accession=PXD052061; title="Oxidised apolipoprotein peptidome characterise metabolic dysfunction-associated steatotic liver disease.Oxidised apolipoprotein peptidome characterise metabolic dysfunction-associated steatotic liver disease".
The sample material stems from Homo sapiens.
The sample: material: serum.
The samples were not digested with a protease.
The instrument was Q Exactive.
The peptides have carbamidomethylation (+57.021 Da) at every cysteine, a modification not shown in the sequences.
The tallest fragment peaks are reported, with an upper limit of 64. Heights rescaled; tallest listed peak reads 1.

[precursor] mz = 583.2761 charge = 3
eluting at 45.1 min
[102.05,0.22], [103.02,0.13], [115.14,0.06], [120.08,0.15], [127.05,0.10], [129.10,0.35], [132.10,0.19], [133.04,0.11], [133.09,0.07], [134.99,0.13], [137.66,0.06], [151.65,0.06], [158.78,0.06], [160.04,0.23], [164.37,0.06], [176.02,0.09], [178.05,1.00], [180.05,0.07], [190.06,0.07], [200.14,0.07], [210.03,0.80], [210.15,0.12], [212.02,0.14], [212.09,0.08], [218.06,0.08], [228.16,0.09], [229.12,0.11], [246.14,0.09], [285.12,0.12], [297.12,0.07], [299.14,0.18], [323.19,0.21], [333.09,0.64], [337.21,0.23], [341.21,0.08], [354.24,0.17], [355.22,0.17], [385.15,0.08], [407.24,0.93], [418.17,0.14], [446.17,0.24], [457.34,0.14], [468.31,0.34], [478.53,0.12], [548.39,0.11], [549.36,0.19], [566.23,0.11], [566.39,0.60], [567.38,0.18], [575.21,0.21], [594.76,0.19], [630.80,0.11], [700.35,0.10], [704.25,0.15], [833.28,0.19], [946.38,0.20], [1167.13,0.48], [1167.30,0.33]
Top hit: CGDLEEELKNVTNNL
Probability: 99%
Could also be: none
Modified residues: only the fixed ones | Calculated mass: 1746.8094 Da | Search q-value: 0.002 | Species: Homo sapiens | Precursor neutral mass: 1746.806 Da
Fragment ions: imm(E) (102.05), y1 (132.10), a1 (133.04), a2 (190.06), b2 (218.06), y2-NH3 (229.12), y2 (246.14), b3 (333.09), a4 (418.17), b4 (446.17), b5 (575.21), b10++ (594.76), b6 (704.25), b7 (833.28), b8 (946.38)